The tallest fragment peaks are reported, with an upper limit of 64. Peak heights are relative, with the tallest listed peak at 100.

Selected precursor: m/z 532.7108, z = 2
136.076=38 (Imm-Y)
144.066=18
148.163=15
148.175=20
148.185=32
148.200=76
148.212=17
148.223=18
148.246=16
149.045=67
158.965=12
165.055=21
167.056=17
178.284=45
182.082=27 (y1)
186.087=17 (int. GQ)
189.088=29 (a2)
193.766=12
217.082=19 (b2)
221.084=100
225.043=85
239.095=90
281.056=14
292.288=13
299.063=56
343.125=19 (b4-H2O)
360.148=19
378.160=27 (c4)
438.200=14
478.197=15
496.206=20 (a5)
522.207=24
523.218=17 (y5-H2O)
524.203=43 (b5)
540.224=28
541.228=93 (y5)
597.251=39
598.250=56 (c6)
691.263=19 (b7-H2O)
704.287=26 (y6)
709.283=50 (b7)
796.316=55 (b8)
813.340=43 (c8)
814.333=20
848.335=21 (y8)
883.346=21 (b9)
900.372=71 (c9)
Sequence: DTSGYGQSSY - 99%
Calculated mass: 1063.4094 Da | Mass error: -2.2 ppm | Share of listed intensity explained: 44% | Backbone bonds with an ion: 7 of 9 | Source protein: RNA-binding protein FUS (FUS, P35637) | Taxon: Homo sapiens | Neutral mass: 1063.407 Da | Order not fixed by the main ion series: D1-T2, S3-G4

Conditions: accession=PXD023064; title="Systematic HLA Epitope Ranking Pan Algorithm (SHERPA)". The analysed material came from Homo sapiens. The workflow contained no protease digestion step. The peptide ions were fragmented by EThcD; the mass spectrometer was Orbitrap Fusion Lumos.